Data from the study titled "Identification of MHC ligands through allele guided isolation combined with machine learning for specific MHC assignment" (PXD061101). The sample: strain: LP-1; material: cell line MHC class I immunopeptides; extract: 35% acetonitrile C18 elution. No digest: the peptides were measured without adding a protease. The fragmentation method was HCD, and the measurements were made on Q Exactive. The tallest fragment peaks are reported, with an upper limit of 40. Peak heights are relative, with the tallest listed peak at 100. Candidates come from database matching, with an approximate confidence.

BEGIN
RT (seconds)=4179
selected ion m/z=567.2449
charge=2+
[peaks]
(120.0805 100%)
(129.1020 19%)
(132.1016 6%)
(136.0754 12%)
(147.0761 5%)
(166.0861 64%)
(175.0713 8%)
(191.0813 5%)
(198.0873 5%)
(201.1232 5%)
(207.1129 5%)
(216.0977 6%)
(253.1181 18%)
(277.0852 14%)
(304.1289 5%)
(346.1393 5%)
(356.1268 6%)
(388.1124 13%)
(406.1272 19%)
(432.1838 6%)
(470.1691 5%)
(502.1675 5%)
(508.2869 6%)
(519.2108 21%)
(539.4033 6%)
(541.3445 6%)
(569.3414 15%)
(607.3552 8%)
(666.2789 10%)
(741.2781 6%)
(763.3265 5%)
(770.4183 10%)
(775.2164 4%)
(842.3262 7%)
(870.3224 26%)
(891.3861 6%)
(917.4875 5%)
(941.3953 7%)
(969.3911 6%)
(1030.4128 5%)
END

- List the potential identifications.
  M(+15.99)EELFQSSF - very strong, 99%

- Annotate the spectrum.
  120.0805 immonium F
147.0761 SS-CO internal
166.0861 y1
175.0713 SS internal
198.0873 QS-H2O internal
216.0977 QS internal
253.1181 y2
277.0852 b2
388.1124 b3-H2O
406.1272 b3
519.2108 b4
666.2789 b5

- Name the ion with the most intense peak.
  m/z 120.0805 = immonium F; the immonium ion of phenylalanine.

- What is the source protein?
  DNA-dependent protein kinase catalytic subunit (PRKDC, P78527), residues 1774 to 1782.